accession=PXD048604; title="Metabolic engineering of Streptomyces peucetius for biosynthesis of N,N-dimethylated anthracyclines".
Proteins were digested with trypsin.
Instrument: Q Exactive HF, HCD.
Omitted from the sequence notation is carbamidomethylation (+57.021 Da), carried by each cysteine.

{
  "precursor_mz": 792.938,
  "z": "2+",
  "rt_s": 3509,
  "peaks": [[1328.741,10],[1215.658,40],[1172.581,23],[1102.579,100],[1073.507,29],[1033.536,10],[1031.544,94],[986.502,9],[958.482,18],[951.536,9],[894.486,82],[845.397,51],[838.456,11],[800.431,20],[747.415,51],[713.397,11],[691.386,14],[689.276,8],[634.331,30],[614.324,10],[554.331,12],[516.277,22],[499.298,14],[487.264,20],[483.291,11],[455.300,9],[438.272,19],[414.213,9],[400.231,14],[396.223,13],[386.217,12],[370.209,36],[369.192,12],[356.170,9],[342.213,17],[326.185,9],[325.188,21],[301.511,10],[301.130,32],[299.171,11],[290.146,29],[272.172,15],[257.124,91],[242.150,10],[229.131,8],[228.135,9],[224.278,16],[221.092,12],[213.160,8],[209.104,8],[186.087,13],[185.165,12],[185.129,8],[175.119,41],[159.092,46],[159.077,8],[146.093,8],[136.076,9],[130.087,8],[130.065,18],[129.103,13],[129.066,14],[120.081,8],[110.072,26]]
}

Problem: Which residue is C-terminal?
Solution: Arginine, written R.

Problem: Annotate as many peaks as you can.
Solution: y1 = 175.119; y4 = 400.231; y5 = 487.264; y6 = 634.331; y7 = 747.415; y8 = 894.486; y9 = 1031.544; y9(2+) = 516.277; y10 = 1102.579; y11 = 1215.658; y12 = 1328.741; b2 = 129.066; b3 = 257.124; b4 = 370.209; b5 = 483.291; b6 = 554.331; b7 = 691.386; b8 = 838.456; b9 = 951.536; y3-NH3 = 326.185; a3 = 229.131; a4 = 342.213; a5 = 455.300; internal LA = 185.129; internal GQ = 186.087; internal AH = 209.104; internal QL = 242.150; internal GQL = 299.171; internal AHF = 356.170; imm(H) = 110.072; imm(F) = 120.081

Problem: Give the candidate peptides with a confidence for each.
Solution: AGQLLAHFLFSGPAR
Estimated confidence: firm

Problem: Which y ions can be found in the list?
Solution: y1, y4, y5, y6, y7, y8, y9, y10, y11 and y12.

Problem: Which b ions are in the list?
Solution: b2, b3, b4, b5, b6, b7, b8 and b9.

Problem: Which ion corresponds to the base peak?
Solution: m/z 1102.579 = y10; the last 10 residues (AHFLFSGPAR), charge 1+.